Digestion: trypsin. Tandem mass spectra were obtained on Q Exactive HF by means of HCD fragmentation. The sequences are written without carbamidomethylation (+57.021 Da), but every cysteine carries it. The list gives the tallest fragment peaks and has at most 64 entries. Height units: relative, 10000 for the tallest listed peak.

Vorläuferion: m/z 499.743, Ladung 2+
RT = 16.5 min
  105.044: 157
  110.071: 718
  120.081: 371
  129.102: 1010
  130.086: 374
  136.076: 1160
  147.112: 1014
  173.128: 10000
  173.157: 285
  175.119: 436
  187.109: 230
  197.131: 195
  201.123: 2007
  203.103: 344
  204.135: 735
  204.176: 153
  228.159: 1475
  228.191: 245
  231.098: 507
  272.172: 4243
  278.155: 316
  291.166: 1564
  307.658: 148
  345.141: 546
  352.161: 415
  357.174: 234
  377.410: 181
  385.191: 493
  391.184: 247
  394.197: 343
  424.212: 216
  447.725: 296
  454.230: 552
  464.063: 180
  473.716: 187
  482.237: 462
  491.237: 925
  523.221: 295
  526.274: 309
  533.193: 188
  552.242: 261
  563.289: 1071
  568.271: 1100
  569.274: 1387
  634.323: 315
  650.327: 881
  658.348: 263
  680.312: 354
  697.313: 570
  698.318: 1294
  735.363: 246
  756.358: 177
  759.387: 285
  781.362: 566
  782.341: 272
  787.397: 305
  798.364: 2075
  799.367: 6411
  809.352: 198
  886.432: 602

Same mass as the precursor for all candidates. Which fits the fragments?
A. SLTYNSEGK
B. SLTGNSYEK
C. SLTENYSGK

The answer is C.

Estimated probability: 0.99
Fragment matches: y1-H2O at 129.102; y1-NH3 at 130.086; imm(Y) at 136.076; y1 at 147.112; a2 at 173.128; y2-NH3 at 187.109; b2 at 201.123; internal TE-CO at 203.103; y2 at 204.135; internal TE at 231.098; y3 at 291.166; internal TEN at 345.141; y4 at 454.230; y5 at 568.271; y6 at 697.313; y7 at 798.364